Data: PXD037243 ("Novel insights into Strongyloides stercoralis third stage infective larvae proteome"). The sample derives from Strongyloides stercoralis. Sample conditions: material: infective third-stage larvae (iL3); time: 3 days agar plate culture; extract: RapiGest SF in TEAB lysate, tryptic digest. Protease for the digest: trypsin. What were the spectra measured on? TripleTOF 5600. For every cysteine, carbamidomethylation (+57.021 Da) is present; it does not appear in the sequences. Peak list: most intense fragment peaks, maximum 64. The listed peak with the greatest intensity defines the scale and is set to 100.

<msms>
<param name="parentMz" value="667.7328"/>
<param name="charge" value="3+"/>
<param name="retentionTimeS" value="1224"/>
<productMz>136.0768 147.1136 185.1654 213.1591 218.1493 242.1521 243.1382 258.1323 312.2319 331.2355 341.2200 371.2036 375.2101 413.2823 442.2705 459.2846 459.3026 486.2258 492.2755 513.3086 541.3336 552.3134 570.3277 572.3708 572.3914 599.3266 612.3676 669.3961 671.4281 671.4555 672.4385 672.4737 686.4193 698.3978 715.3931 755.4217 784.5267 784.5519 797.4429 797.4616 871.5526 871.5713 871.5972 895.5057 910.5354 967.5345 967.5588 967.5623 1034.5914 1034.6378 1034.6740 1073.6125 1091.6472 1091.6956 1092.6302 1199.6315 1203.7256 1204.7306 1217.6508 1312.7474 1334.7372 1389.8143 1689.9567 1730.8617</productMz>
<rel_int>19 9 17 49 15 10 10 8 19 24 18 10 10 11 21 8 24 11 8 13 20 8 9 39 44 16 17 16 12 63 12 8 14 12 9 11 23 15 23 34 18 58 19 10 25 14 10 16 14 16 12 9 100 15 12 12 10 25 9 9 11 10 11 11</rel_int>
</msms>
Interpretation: VLVTGAAGQIGYSLVLQIAK (99%)
Modifications: none | Elemental formula: C92H157N23O26 | Error: +4.8 ppm | Share of listed intensity explained: 57% | Bonds covered: 17 of 19 | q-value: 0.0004 | Protein match: Malate dehydrogenase (A0A0K0DVV0) | Location: 6-25
Interpreted peaks:
y1 147.1136
y2 218.1493
y3 331.2355
y4 459.2846
y5 572.3708
y6 671.4555
y7 784.5267
y8 871.5526
y9 1034.6378
y10 1091.6472
y11 1204.7306
y13 1389.8143
y17 1689.9567
b2 213.1591
b3 312.2319
b4 413.2823
b6 541.3336
b7 612.3676
b8 669.3961
b9 797.4429
b10 910.5354
b11 967.5588
b13 1217.6508
y4-NH3 442.2705
b13-H2O 1199.6315
b14-H2O 1312.7474
a2 185.1654
QI internal 242.1521
VLQ internal 341.2200
Imm-Y 136.0768